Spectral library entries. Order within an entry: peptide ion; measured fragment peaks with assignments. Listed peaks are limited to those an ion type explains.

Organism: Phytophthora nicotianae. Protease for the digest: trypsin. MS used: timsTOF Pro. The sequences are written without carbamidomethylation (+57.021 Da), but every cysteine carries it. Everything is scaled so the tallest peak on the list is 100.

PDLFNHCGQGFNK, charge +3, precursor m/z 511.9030
213.090,1 <b2> | 326.172,2 <b3> | 505.906,2 <precursor-H2O 3+> | 535.232,2 <b9 2+> | 563.743,4 <b10 2+> | 570.265,3 <b5-NH3> |
650.327,10 <y6> | 696.347,1 <a6> | 709.813,2 <y12-H2O 2+> | 724.353,1 <b6> | 810.358,12 <y7> | 947.410,4 <y8> |
1061.470,7 <y9> | 1109.448,2 <b10-NH3> | 1126.479,1 <b10> | 1191.500,2 <y10-NH3> | 1208.530,11 <y10> | 1321.619,20 <y11> |
1387.581,3 <b12> | 1419.613,6 <y12-NH3> | 1436.646,55 <y12> | 1533.693,100 <precursor>
Certainty: 0.99

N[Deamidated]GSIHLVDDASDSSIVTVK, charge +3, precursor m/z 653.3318
446.299,9 <y4> | 510.234,11 <b5> | 559.383,17 <y5> | 604.274,6 <b12-H2O 2+> | 623.320,13 <b6> | 646.418,33 <y6> |
715.440,6 <y7-H2O> | 722.392,30 <b7> | 733.446,70 <y7> | 837.411,29 <b8> | 848.476,70 <y8> | 917.495,15 <y9-H2O> |
934.422,5 <b9-H2O> | 935.510,58 <y9> | 952.441,100 <b9> | 995.481,21 <a10> | 1005.483,16 <b10-H2O> | 1023.470,68 <b10> |
1092.504,14 <b11-H2O> | 1110.506,12 <b11> | 1225.545,12 <b12> | 1381.590,4 <b14-H2O> | 1494.675,6 <b15-H2O> | 1585.814,7 <y15> |
1811.866,7 <b18>
Certainty: 0.98

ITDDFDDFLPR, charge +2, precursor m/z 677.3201
272.167,4 <y2> | 312.156,2 <b3-H2O> | 330.172,2 <b3> | 385.259,9 <y3> | 445.194,10 <b4> | 479.181,2 <int TDDF> |
532.325,17 <y4> | 574.248,2 <b5-H2O> | 592.258,5 <b5> | 647.356,26 <y5> | 668.314,14 <precursor-H2O 2+> | 762.378,32 <y6> |
822.309,6 <b7> | 909.451,32 <y7> | 969.389,7 <b8> | 1024.479,26 <y8> | 1082.479,6 <b9> | 1139.505,100 <y9> |
1222.544,7 <y10-H2O> | 1240.555,66 <y10> | 1353.638,52 <precursor>
Certainty: 0.99

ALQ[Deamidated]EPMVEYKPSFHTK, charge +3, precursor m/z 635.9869
314.170,1 <b3> | 443.220,4 <b4> | 620.275,2 <int PMVEY> | 788.392,3 <y13-NH3 2+> | 796.898,13 <y13 2+> | 844.475,2 <y7> |
909.450,1 <y15-NH3 2+> | 1007.547,2 <y8> | 1136.572,14 <y9> | 1235.645,8 <y10> | 1366.708,4 <y11> | 1445.744,5 <y12-H2O> |
1463.762,79 <y12> | 1574.773,8 <y13-H2O> | 1703.813,12 <y14-H2O> | 1721.828,100 <y14>
Certainty: 0.90